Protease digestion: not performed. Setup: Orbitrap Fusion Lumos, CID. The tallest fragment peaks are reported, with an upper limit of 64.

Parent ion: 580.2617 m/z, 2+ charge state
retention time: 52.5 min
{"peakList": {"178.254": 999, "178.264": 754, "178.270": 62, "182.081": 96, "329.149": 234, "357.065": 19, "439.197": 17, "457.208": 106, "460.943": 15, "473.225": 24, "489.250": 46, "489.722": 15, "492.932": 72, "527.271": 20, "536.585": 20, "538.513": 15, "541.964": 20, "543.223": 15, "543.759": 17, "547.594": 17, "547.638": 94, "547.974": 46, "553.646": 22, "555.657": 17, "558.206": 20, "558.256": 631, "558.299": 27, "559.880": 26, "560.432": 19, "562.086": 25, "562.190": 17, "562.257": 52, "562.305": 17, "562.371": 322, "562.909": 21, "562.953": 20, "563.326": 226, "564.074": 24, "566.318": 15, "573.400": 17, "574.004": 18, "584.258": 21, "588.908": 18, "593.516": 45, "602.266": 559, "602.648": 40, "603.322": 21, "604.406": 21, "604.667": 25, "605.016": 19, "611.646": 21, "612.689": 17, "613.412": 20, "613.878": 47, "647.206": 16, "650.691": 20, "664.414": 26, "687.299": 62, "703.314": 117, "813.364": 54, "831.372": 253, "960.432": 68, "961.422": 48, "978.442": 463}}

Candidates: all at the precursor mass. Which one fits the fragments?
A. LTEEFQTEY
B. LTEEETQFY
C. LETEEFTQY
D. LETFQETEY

(B)
Matches (b and y ions) = 4 for A, 10 for B, 6 for C and 2 for D.

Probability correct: 99%
Fragment assignments: 182.081 y1+, 329.149 y2+, 457.208 y3+, 558.256 y4+, 687.299 y5+, 473.225 b4+, 602.266 b5+, 703.314 b6+, 831.372 b7+, 978.442 b8+, 439.197 y3-H2O+, 584.258 b5-H2O+, 813.364 b7-H2O+, 960.432 b8-H2O+, 961.422 b8-NH3+